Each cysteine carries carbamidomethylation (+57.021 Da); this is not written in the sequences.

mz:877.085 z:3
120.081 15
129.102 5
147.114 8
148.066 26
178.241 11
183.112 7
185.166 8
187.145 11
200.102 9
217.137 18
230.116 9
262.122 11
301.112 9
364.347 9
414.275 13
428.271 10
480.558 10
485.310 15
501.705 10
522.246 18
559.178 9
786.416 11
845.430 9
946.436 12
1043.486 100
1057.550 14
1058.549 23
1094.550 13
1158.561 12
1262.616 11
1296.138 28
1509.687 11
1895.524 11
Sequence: AAGATWDPTNQVFNIPCDADAGPIK, good, 90%
Intensity explained: 41% | Organism: Caenorhabditis elegans | Order taken from the database: A1-G3, A4-I15, C17-D20, G22-I24
Peak assignments:
- 120.081: imm F
- 129.102: y1-H2O
- 147.114: y1
- 200.102: b3
- 230.116: internal GAT
- 414.275: y4
- 485.310: y5
- 522.246: y10²⁺
- 946.436: y9
- 1043.486: y10

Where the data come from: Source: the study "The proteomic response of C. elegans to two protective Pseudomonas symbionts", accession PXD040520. The origin of the sample is Caenorhabditis elegans. Digestion enzyme: trypsin. Setup: Orbitrap Fusion Lumos, HCD.